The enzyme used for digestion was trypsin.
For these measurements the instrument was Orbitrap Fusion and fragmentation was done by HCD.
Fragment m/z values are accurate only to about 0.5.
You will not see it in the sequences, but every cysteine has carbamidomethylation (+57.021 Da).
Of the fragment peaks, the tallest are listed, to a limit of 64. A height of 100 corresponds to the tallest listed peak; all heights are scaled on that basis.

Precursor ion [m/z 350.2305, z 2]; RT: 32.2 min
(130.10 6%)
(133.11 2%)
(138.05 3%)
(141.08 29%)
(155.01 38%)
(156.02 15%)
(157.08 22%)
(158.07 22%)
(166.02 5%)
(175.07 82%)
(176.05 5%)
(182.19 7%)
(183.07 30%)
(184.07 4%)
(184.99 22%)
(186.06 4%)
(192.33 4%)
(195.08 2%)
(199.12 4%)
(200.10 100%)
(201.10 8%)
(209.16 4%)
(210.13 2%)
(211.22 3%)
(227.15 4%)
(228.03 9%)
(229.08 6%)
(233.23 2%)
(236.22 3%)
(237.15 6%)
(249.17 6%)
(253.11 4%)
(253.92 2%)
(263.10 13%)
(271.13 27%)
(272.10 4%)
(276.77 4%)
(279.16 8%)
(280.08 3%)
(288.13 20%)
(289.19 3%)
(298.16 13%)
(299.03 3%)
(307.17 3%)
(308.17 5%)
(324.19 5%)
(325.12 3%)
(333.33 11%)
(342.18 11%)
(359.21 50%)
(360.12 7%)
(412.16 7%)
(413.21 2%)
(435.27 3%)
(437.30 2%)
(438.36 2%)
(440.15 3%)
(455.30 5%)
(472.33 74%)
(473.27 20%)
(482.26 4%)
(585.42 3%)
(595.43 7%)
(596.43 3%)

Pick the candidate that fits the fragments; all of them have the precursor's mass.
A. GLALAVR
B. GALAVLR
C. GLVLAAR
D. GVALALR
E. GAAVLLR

D fits best.

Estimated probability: 95%
Peak identities:
175.07 y1
288.13 y2
359.21 y3
472.33 y4
157.08 b2
228.03 b3
412.16 b5
271.13 y2-NH3
342.18 y3-NH3
455.30 y4-NH3
200.10 a3
360.12 y3 isotope
413.21 b5 isotope
473.27 y4 isotope